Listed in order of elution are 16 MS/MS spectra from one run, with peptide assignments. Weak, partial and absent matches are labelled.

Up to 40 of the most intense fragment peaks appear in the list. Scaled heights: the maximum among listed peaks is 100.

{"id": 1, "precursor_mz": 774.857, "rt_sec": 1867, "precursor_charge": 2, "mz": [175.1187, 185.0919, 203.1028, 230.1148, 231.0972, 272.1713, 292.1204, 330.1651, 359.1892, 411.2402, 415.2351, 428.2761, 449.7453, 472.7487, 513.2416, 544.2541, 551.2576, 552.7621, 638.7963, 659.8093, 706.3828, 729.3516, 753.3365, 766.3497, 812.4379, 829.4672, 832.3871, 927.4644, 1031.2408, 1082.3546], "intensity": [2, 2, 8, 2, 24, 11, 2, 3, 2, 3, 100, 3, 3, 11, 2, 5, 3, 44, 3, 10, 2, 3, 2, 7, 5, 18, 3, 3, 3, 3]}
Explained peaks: y1 +R at 175.1187, y2 +P at 272.1713, y3 +R at 428.2761, y7 at 829.4672, y7 2+ at 415.2351, y8 2+ +N(+0.98) at 472.7487, y9 2+ +C(+57.02) at 552.7621, y11 2+ +VD at 659.8093, b2 +TE at 231.0972, b3 +V at 330.1651, y7-NH3 at 812.4379, y8-NH3 at 927.4644, y9-NH3 2+ at 544.2541, a2 at 203.1028, prec-NH3 2+ at 766.3497
Likeliest peptide: TEVDC(+57.02)N(+0.98)SNSLRPR 0.99
Molecular formula: C60H101N21O25S
Matched intensity: 87%
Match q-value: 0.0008
Precursor neutral mass: 1547.699 Da

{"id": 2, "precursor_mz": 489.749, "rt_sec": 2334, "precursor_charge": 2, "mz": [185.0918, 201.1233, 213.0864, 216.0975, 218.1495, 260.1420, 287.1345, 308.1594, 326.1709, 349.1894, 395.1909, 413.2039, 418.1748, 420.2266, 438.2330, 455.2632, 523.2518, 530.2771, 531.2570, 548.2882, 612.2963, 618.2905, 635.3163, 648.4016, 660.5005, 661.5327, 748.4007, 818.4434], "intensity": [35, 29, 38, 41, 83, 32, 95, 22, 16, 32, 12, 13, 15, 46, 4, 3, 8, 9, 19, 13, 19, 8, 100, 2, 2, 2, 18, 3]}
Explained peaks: y2 +KA at 218.1495, y3 +M at 349.1894, y4 +A at 420.2266, y5 +Q at 548.2882, y6 +S at 635.3163, y7 +I at 748.4007, y2-NH3 at 201.1233, y5-NH3 at 531.2570, y6-NH3 at 618.2905, b2-H2O at 213.0864, b3-H2O at 326.1709, b4-H2O at 413.2039, b6-H2O at 612.2963, int(SQ) at 216.0975, int(MK) at 260.1420, int(SQA) at 287.1345, int(SQAM) at 418.1748
Likeliest peptide: ETISQAMKA 0.99
Molecular formula: C40H71N11O15S
Matched intensity: 86%
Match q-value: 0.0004
Precursor neutral mass: 977.483 Da

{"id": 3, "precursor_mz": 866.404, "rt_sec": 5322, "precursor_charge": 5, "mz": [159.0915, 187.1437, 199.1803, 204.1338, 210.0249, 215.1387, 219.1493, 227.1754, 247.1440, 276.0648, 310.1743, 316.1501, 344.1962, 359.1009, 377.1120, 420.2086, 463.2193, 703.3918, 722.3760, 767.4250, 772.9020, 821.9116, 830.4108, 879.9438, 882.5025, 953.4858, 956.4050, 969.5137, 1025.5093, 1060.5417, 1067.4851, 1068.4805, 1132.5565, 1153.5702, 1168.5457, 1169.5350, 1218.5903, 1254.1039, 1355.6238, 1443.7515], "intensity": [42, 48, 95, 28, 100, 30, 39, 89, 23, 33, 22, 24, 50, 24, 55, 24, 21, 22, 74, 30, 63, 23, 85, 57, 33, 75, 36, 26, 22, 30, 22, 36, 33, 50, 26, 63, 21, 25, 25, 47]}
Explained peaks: y2 +YK at 310.1743, y7 at 767.4250, y9 +EE at 1025.5093, y11 +GA at 1153.5702, b2 +LL at 227.1754, a2 at 199.1803, imm. W at 159.0915
Likeliest peptide: LLVC(+57.02)GDGGGREYNWNMAAANVAC(+57.02)HDKNSLGAEEASSVLYK isolated at M+1 0.20; alternatively LLVC(+57.02)GDGGGREYNWN(+0.98)MAAANVAC(+57.02)HDKNSLGAEEASSVLYK 0.10; alternatively LLVC(+57.02)GDGGGREYNWNMAAAN(+0.98)VAC(+57.02)HDKNSLGAEEASSVLYK 0.10; alternatively LLVC(+57.02)GDGGGREYNWNMAAANVAC(+57.02)HDKN(+0.98)SLGAEEASSVLYK 0.10; alternatively another sequence or form 0.50
Precursor neutral mass: 4326.984 Da (M+1 peak)

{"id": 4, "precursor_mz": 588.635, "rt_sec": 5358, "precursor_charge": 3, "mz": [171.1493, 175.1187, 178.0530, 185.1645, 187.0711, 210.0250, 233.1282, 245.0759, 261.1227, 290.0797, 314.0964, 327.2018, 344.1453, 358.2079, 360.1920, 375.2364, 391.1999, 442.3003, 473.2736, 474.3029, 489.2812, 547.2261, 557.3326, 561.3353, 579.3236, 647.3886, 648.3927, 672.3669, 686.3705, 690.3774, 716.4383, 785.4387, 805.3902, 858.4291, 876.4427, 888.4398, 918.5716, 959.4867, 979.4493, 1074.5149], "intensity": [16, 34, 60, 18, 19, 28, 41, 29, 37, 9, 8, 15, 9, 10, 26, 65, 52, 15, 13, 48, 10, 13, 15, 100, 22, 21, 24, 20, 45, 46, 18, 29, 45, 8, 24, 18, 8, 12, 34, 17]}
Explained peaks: y1 +R at 175.1187, y3 +LS at 375.2364, y4 +V at 474.3029, y5 +S at 561.3353, y6 +E at 690.3774, y8 +AD at 876.4427, y9 +C at 979.4493, b4 at 442.3003, b5 +D at 557.3326, b6 +E at 686.3705, b7 +V at 785.4387, b9 +CA at 959.4867, b10 +D at 1074.5149, y3-NH3 at 358.2079, y6-H2O at 672.3669, y8-H2O at 858.4291, int(AD) at 187.0711, int(DE) at 245.0759, int(CAD) at 290.0797, int(VDE) at 344.1453
Likeliest peptide: KTLVDEVCADESVLSR 0.99
Molecular formula: C73H126N20O28S
Matched intensity: 54%
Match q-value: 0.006
Precursor neutral mass: 1762.883 Da

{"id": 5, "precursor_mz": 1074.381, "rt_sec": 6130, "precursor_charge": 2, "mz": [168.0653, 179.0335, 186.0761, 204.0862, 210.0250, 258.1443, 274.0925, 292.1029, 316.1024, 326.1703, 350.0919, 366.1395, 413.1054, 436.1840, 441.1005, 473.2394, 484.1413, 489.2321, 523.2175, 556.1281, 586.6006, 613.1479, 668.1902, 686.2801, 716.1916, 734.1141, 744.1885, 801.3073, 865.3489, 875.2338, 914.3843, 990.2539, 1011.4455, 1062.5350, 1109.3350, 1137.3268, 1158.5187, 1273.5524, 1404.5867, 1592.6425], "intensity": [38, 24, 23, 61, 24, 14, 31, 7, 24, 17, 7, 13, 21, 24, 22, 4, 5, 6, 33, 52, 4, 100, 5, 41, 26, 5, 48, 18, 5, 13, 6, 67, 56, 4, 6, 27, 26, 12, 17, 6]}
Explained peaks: y3 +C(+57.02)EK at 436.1840, y4 +S at 523.2175, y5 +Y at 686.2801, y6 +D at 801.3073, y7 +L at 914.3843, y8 +P at 1011.4455, y9 +F at 1158.5187, y11 +MD at 1404.5867, y13 +GM at 1592.6425, b3 +C(+39.99)C(+57.02)H at 441.1005, b4 +D at 556.1281, b5 +G at 613.1479, b6 +M at 744.1885, b7 +M at 875.2338, b8 +D at 990.2539, b9 +F at 1137.3268, y2-H2O at 258.1443, a3 at 413.1054, a6 at 716.1916, a9 at 1109.3350, int(PLD) at 326.1703, int(DFPL) at 473.2394, int(PLDY) at 489.2321
Likeliest peptide: C(+39.99)C(+57.02)HDGMMDFPLDYSC(+57.02)EK 0.75; alternatively another sequence or form 0.25
Precursor neutral mass: 2146.747 Da

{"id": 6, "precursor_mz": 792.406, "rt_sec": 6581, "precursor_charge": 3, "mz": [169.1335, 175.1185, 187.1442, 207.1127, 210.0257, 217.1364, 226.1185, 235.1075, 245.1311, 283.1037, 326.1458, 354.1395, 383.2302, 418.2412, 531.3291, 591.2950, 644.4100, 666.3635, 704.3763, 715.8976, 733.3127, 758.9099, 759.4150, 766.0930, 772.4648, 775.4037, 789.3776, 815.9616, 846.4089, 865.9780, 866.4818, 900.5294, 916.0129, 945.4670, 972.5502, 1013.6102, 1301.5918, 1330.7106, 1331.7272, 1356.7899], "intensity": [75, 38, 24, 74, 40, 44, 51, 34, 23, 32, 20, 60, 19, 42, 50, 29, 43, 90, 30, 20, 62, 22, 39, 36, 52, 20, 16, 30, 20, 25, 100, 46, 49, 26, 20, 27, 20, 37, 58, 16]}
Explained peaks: y1 +R at 175.1185, y4 +TAA at 418.2412, y5 +L at 531.3291, y6 +L at 644.4100, y7 +Q at 772.4648, y8 +Q at 900.5294, y9 +L at 1013.6102, y12 +ETL at 1356.7899, b2 +YA at 235.1075, a2 at 207.1127
Likeliest peptide: YAGNSGDSHQETLLQQLLTAAR isolated at M+2 0.85; alternatively another sequence or form 0.15
Molecular formula: C100H161N31O36
Matched intensity: 27%
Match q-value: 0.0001
Precursor neutral mass: 2374.196 Da (M+2 peak)

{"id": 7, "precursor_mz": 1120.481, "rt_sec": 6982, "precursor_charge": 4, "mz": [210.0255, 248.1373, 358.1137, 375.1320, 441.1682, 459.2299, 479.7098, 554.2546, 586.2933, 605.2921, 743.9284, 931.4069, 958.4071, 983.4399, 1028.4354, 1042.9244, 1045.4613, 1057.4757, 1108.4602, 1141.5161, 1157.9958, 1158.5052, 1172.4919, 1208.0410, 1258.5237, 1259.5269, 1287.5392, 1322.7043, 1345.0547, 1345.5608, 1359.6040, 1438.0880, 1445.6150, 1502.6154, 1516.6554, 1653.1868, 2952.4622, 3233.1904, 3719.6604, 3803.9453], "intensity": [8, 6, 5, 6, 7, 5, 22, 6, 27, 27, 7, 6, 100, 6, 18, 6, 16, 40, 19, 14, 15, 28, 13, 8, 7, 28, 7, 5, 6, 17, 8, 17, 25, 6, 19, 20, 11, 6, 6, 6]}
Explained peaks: y4 at 586.2933, y7 +PC(+57.02)D at 958.4071, y7 2+ at 479.7098, y8 +V at 1057.4757, y9 +D at 1172.4919, y10 +S at 1259.5269, y11 +W at 1445.6150, y12 +A at 1516.6554, y17 2+ at 1042.9244, y18 2+ +M at 1108.4602, y19 2+ +V at 1157.9958, y21 2+ +C(+57.02)V at 1287.5392, y22 2+ +D at 1345.0547, y24 2+ +GE at 1438.0880, y25 2+ +E at 1502.6154, b5 at 605.2921, b4-NH3 at 459.2299, a2 at 248.1373, int(DC(+57.02)V) at 375.1320, y19 2+ M+1 at 1158.5052, y22 2+ M+1 at 1345.5608
Likeliest peptide: QFSLEP(+15.99)DNNISGGVEGEDC(+57.02)VVMESNTHAWSDVPC(+57.02)DFTYR isolated at M+1 0.90
Molecular formula: C189H277N51O70S3
Matched intensity: 72%
Precursor neutral mass: 4477.895 Da (M+1 peak)

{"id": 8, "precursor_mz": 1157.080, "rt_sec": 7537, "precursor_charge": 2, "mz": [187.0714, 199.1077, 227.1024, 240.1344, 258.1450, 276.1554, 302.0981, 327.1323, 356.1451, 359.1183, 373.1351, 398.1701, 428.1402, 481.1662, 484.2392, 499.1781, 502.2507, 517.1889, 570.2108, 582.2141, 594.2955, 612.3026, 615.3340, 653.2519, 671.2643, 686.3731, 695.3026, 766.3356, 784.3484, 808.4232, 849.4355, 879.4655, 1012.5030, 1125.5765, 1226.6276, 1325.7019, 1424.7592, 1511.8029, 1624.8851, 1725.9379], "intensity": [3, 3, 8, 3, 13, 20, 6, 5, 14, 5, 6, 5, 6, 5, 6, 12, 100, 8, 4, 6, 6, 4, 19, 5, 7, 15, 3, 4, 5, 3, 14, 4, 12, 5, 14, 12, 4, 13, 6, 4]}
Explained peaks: y2 +EK at 276.1554, y4 +PE at 502.2507, y5 +L at 615.3340, y6 +A at 686.3731, y7 +Y at 849.4355, y8 +Y at 1012.5030, y9 +L at 1125.5765, y10 +T at 1226.6276, y11 +V at 1325.7019, y12 +V at 1424.7592, y13 +S at 1511.8029, y14 +L at 1624.8851, y15 +T at 1725.9379, b6 at 517.1889, y2-H2O at 258.1450, y4-H2O at 484.2392, b6-H2O at 499.1781, b7-H2O at 570.2108, b8-H2O at 671.2643, b9-H2O at 784.3484, int(GE) at 187.0714, int(PE-CO) at 199.1077, int(PE) at 227.1024, int(N(+0.98)GE) at 302.0981, int(YY) at 327.1323, int(PEE) at 356.1451, int(GN(+0.98)GE) at 359.1183, int(N(+0.98)GEA) at 373.1351, int(YYA) at 398.1701
Likeliest peptide: ASGN(+0.98)GEATLSVVTLYYALPEEK 0.90
Molecular formula: C103H161N23O37
Matched intensity: 88%
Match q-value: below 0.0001
Precursor neutral mass: 2312.145 Da

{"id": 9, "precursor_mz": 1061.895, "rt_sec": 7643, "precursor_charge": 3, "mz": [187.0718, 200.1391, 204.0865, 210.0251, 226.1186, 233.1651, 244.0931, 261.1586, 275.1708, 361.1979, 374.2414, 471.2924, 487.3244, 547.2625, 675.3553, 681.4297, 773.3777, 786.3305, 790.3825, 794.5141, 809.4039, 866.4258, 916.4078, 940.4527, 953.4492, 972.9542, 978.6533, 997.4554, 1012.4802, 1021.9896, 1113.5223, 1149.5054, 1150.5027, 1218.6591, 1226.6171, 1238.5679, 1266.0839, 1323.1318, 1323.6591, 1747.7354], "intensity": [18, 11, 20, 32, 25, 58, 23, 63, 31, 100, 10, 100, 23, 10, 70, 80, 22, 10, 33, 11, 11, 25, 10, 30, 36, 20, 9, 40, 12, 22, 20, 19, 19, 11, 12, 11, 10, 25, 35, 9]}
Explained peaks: y5 at 471.2924, y7 +PL at 681.4297, y8 +I at 794.5141, y10 +IA at 978.6533, b2 +LF at 261.1586, b3 +L at 374.2414, b17 2+ at 972.9542, b14-H2O 2+ at 773.3777, a2 at 233.1651
Likeliest peptide: LFLNAEATAAYHFNN(+0.98)EHIFIAIPLPLGGK isolated at M+1 0.30; alternatively LFLN(+0.98)AEATAAYHFNNEHIFIAIPLPLGGK isolated at M+1 0.25; alternatively LFLNAEATAAYHFN(+0.98)NEHIFIAIPLPLGGK isolated at M+1 0.25; alternatively another sequence or form 0.20
Precursor neutral mass: 3182.663 Da (M+1 peak)

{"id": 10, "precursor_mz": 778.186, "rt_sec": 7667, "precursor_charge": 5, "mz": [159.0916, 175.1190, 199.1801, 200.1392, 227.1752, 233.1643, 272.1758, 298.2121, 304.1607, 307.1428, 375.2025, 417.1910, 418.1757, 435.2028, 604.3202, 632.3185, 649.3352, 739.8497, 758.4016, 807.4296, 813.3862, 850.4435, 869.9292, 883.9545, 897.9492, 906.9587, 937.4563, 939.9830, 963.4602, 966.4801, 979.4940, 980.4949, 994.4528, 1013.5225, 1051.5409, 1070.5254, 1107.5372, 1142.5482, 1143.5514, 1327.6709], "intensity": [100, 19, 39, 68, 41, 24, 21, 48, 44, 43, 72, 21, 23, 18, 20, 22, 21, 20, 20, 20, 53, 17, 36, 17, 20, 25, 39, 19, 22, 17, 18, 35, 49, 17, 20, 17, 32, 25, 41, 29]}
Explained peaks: y2 +C(+57.02)K at 307.1428, y3 +Q at 435.2028, y5 +TI at 649.3352, y8 +TED at 994.4528, y9 +L at 1107.5372, y12 2+ +FSH at 739.8497, y13 2+ +F at 813.3862, y14 2+ +I at 869.9292, b3 +NLF at 375.2025, b16 2+ at 906.9587, b17 2+ +F at 980.4949, y3-H2O at 417.1910, y3-NH3 at 418.1757, b16-H2O 2+ at 897.9492, a2 at 200.1392, imm. W at 159.0916
Likeliest peptide: NLFLPHERVTVTC(+57.02)TSGFWIFFSHLTEDTIQC(+57.02)K isolated at M+3 0.90
Molecular formula: C177H263N45O50S2
Matched intensity: 51%
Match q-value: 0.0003
Precursor neutral mass: 3885.894 Da (M+3 peak)

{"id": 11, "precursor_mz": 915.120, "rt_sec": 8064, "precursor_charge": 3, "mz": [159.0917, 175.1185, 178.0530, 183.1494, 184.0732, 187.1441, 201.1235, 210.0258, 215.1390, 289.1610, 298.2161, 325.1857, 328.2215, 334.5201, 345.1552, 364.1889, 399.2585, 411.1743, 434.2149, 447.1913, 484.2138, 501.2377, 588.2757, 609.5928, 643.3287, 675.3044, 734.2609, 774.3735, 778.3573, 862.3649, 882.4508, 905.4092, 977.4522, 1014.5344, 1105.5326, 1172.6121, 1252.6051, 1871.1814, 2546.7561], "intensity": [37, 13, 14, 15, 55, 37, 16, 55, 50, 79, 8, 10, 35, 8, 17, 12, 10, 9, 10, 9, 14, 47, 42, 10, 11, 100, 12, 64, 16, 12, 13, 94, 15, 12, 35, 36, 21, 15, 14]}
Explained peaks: y1 +R at 175.1185, y2 +N at 289.1610, y4 +PD at 501.2377, y5 +S at 588.2757, y6 +S at 675.3044, y7 +V at 774.3735, y8 +M at 905.4092, y10 +SI at 1105.5326, y11 +F at 1252.6051, b2 +TL at 215.1390, b3 +L at 328.2215, b4 +A at 399.2585, y4-NH3 at 484.2138, a2 at 187.1441, int(SI) at 201.1235, imm. W at 159.0917
Likeliest peptide: TLLAVGGW(+15.99)NFGTQQFSIMVSSPDNR isolated at M+2 0.99
Molecular formula: C121H185N33O38S
Matched intensity: 64%
Precursor neutral mass: 2742.338 Da (M+2 peak)

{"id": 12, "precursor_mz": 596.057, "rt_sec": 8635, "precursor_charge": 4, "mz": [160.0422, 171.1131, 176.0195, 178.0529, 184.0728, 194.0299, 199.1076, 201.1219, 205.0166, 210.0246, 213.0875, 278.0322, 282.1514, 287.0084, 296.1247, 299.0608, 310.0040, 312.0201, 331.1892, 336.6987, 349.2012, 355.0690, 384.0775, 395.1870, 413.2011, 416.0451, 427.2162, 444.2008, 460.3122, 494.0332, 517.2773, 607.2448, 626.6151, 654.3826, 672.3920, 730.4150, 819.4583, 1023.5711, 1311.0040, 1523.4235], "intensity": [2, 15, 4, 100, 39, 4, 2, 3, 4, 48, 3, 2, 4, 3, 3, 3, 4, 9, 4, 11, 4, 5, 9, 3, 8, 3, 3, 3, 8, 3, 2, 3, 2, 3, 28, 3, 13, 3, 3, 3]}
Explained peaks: y4 at 460.3122, y6 +PD at 672.3920, y6 2+ at 336.6987, y7 +F at 819.4583, b2 +GL at 171.1131, y6-H2O at 654.3826, int(PDTV) at 413.2011, int(EPTV) at 427.2162
Likeliest peptide: GLEPTVEALFGENGFFPDTVLK isolated at M+1 0.50; alternatively GLEPTVEALFGEN(+0.98)GFFPDTVLK 0.10; alternatively another sequence or form 0.40
Deamidation and a 13C precursor both add about 1 Da.
Precursor neutral mass: 2380.199 Da (M+1 peak)

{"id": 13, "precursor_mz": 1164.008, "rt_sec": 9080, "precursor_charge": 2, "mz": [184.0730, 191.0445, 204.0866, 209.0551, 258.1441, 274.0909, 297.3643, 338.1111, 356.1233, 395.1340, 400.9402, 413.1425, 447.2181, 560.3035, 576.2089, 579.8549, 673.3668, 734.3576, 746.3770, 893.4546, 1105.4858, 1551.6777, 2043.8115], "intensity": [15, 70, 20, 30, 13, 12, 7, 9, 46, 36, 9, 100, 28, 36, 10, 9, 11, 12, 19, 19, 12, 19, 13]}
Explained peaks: y4 at 447.2181, y5 +L at 560.3035, y6 +W at 746.3770, y7 +F at 893.4546, y13 at 1551.6777, b2 +E(+21.98)G at 209.0551, b3 +F at 356.1233, b4 +G at 413.1425, b5 +Y at 576.2089, y2-H2O at 258.1441, b2-H2O at 191.0445, b3-H2O at 338.1111, b4-H2O at 395.1340
Likeliest peptide: EGFGYLSPDDTTEFWLGNEK with a sodium ion in place of a proton (+21.982 Da); the site is not settled 0.40; alternatively another sequence or form 0.60
Precursor neutral mass: 2326.001 Da

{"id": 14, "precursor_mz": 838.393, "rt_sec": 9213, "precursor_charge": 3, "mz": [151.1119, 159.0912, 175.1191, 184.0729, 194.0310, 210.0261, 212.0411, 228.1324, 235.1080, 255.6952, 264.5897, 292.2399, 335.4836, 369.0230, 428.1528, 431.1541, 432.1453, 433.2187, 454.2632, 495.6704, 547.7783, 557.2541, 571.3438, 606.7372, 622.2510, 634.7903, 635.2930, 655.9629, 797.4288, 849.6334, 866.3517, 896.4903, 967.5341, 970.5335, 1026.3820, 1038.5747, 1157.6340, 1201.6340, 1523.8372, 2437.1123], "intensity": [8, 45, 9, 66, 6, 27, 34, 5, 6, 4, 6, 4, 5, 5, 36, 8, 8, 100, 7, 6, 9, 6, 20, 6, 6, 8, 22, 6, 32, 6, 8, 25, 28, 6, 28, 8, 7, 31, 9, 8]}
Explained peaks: y1 +R at 175.1191, y6 at 797.4288, y7 +V at 896.4903, y8 +A at 967.5341, y9 +A at 1038.5747, y10 +Y at 1201.6340, b7 at 866.3517, b8 +C(+57.02) at 1026.3820, imm. W at 159.0912
Likeliest peptide: M(+15.99)PVC(+57.02)YAQC(+57.02)WVYAAVFNTFLR isolated at M+1 0.85; alternatively another sequence or form 0.15
Molecular formula: C116H166N28O29S3
Matched intensity: 32%
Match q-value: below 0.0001
Precursor neutral mass: 2512.157 Da (M+1 peak)

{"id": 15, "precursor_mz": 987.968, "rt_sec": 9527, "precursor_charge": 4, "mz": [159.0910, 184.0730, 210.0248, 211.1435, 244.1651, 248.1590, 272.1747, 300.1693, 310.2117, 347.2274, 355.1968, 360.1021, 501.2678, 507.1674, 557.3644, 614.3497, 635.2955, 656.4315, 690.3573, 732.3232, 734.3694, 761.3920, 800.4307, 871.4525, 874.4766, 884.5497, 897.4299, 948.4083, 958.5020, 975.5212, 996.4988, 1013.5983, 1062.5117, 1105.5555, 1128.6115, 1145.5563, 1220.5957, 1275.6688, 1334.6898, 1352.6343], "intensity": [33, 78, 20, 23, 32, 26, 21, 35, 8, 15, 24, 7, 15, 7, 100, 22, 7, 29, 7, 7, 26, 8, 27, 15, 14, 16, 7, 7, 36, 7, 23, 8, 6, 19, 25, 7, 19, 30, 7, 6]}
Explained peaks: y2 +PK at 244.1651, y4 +QE at 501.2678, y5 +I at 614.3497, y6 +W at 800.4307, y7 +A at 871.4525, y8 +S at 958.5020, y9 +F at 1105.5555, y10 +D at 1220.5957, b2 +IW at 300.1693, b6 at 690.3573, b7 +A at 761.3920, b8 +L at 874.4766, b9 +T at 975.5212, y3-H2O at 355.1968, a2 at 272.1747, imm. W at 159.0910
Likeliest peptide: IWLGGYALTDPSQASNFLWTDGSNMDFSAWIQEPK isolated at M+3 0.70; alternatively IWLGGYALTDPSQASN(+0.98)FLWTDGSNMDFSAWIQEPK isolated at M+2 0.05; alternatively IWLGGYALTDPSQASNFLWTDGSN(+0.98)MDFSAWIQEPK isolated at M+2 0.05; alternatively another sequence or form 0.20
Deamidation and a 13C precursor both add about 1 Da.
Precursor neutral mass: 3947.843 Da (M+3 peak)

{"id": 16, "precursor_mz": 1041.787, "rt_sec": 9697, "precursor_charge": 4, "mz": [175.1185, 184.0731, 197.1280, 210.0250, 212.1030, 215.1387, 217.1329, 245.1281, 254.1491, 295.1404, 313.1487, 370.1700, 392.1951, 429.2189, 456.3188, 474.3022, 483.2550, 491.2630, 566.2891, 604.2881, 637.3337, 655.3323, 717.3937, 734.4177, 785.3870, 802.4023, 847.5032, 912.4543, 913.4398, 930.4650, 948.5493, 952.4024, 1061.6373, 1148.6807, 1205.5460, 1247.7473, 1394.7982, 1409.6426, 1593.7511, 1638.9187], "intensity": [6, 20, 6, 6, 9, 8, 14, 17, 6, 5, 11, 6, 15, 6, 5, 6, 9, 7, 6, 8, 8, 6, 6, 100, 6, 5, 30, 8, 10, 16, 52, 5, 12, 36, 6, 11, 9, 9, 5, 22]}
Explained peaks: y1 +R at 175.1185, y4 +SVI at 474.3022, y6 +PY at 734.4177, y7 +L at 847.5032, y8 +T at 948.5493, y9 +L at 1061.6373, y10 +S at 1148.6807, y11 +V at 1247.7473, y12 +F at 1394.7982, y14 +PF at 1638.9187, b6 at 604.2881, b9 +C(+57.02)TS at 952.4024, b12 +PVG at 1205.5460, b14 +FG at 1409.6426, b16 +LA at 1593.7511, y6-NH3 at 717.3937, int(PV) at 197.1280, int(LT) at 215.1387, int(PF-CO) at 217.1329, int(PF) at 245.1281, int(PVG) at 254.1491, int(PFF) at 392.1951, int(PFFV) at 491.2630
Likeliest peptide: WAAGAFC(+57.02)TSPVGFGLAPN(+0.98)TGLTAFQPFFVSLTLPYSVIR isolated at M+2 0.45; alternatively WAAGAFC(+57.02)TSPVGFGLAPNTGLTAFQPFFVSLTLPYSVIR isolated at M+3 0.35; alternatively WAAGAFC(+57.02)TSPVGFGLAPNTGLTAFQ(+0.98)PFFVSLTLPYSVIR isolated at M+2 0.10
Deamidation and a 13C precursor both add about 1 Da.
Precursor neutral mass: 4163.119 Da (M+2 peak)

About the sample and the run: The sample material stems from Salmo salar. Atlantic salmon were fed a fishmeal control diet or diets with soybean meal and/or Candida utilis yeast to study distal intestine responses and plasma proteome changes. Plasma from four fish per diet (fishmeal, soybean meal, soybean meal plus 200 g/kg C. utilis, fishmeal plus 200 g/kg C. utilis) was sampled after 30 days of feeding and analysed by label-free proteomics. Sample conditions: material: blood plasma. The proteins had been digested by trypsin. Acquired on Q Exactive.